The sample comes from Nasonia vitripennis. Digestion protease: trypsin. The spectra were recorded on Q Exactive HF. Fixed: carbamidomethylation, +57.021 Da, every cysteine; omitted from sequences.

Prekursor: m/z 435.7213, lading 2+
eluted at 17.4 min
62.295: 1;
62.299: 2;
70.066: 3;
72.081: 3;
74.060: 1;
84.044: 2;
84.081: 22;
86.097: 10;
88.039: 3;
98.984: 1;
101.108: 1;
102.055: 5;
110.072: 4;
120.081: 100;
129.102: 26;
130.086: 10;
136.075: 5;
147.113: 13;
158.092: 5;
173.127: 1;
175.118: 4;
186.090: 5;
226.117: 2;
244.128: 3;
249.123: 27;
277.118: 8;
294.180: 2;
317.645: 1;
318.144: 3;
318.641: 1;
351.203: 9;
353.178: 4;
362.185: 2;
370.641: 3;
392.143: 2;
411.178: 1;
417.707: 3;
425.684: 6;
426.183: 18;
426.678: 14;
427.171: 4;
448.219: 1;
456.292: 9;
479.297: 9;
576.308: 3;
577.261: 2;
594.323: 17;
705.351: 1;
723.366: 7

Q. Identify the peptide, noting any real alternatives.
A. FEDKGFK 99%

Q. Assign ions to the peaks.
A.
ion	m/z
immonium E-H2O	84.044
immonium K-NH3	84.081
immonium D	88.039
immonium K	101.108
immonium E	102.055
immonium F	120.081
y1-H2O	129.102
y1-NH3	130.086
y1	147.113
int(DK)	244.128
a2	249.123
b2	277.118
y2	294.180
y3	351.203
y6-H2O²⁺	353.178
y6²⁺	362.185
b3	392.143
int(DKGF)	448.219
y4	479.297
y5-H2O	576.308
b5	577.261
y5	594.323
y6-H2O	705.351
y6	723.366